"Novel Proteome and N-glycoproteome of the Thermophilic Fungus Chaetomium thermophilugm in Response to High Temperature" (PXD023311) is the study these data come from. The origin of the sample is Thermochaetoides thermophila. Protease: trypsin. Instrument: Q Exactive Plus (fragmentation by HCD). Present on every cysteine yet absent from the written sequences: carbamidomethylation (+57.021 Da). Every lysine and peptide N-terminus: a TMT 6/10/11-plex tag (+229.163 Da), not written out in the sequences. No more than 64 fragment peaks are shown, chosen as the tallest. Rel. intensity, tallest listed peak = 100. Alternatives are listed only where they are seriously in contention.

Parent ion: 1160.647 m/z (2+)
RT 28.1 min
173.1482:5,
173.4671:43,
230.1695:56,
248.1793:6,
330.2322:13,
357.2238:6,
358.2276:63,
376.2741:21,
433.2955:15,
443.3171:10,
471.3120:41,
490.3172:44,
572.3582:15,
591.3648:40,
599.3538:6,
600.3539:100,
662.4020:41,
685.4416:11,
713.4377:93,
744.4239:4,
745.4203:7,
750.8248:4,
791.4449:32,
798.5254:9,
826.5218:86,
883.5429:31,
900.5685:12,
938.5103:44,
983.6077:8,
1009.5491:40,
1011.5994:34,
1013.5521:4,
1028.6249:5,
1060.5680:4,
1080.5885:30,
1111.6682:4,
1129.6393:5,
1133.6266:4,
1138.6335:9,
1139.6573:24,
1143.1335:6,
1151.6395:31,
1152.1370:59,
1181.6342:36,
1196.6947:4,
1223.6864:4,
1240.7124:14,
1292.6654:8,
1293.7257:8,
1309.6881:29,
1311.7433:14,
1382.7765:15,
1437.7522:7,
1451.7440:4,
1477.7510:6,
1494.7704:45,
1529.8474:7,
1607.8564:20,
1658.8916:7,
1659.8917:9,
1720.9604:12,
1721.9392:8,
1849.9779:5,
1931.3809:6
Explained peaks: 376.2741 [y1]; 433.2955 [y2]; 490.3172 [y3]; 591.3648 [y4]; 662.4020 [y5]; 791.4449 [y6]; 938.5103 [y7]; 1009.5491 [y8]; 1080.5885 [y9]; 1181.6342 [y10]; 1309.6881 [y11]; 1437.7522 [y12]; 1494.7704 [y13]; 1607.8564 [y14]; 1849.9779 [y16]; 358.2276 [b1]; 471.3120 [b2]; 600.3539 [b3]; 713.4377 [b4]; 826.5218 [b5]; 883.5429 [b6]; 1011.5994 [b7]; 1139.6573 [b8]; 1240.7124 [b9]; 1311.7433 [b10]; 1382.7765 [b11]; 1529.8474 [b12]; 1658.8916 [b13]; 1292.6654 [y11-NH3]; 1477.7510 [y13-NH3]; 1223.6864 [b9-NH3]; 1293.7257 [b10-H2O]; 330.2322 [a1]; 443.3171 [a2]; 572.3582 [a3]; 685.4416 [a4]; 798.5254 [a5]; 983.6077 [a7]; 1111.6682 [a8]; 1151.6395 [p-H2O 2+]; 1152.1370 [p-NH3 2+]; 230.1695 [tag ion]; 1659.8917 [b13 isotope]
Proposed sequence: QIELLGQQTAAFEATGGK
Assignment confidence: confident
Theoretical neutral mass: 2319.2840 Da
Explained intensity: 88%
Bonds covered: 17 of 17
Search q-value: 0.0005
Precursor neutral mass: 2319.279 Da
Order taken from the database: none